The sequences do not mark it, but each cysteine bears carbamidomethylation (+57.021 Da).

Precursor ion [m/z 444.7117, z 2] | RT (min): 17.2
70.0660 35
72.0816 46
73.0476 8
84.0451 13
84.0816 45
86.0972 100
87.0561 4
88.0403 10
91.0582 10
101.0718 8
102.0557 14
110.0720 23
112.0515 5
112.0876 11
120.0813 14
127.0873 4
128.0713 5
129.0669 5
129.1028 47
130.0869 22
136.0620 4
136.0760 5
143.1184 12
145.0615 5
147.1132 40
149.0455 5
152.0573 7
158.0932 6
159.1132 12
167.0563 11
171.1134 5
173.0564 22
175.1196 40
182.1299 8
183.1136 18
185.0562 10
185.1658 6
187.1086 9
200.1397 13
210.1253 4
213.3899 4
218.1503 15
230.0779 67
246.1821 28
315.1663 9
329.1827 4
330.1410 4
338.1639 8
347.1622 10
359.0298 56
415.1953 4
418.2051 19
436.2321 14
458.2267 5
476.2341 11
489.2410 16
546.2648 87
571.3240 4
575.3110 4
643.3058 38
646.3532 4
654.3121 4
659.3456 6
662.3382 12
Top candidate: DGGLGAAGDR (very high, 99%)
Mods: none | Error: -1.0 ppm | Share of listed intensity explained: 35% | Bond coverage: 6 of 9 | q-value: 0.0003 | From protein: Docking protein 3 (DOK3, Q7L591) | Position in protein: 106-115 | Organism: Homo sapiens | Precursor neutral mass: 887.409 Da | Residues whose order the peaks leave open: D1-G2, A7-D9
Fragment matches:
175.1196 y1
418.2051 y4
489.2410 y5
546.2648 y6
659.3456 y7
173.0564 b2
230.0779 b3
158.0932 y1-NH3
330.1410 y3-NH3
88.0403 a1
145.0615 a2
86.0972 Imm-L/I
112.0876 Imm-R-NH3

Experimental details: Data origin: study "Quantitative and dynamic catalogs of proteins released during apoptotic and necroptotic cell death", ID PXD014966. Species of origin: Homo sapiens. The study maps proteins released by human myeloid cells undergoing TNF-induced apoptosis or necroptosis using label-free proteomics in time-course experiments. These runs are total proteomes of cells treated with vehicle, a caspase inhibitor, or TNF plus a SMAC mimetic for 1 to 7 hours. Sample conditions: time: 3 h; method: label-free. Enzyme used for proteolysis: trypsin. The data were collected using HCD fragmentation.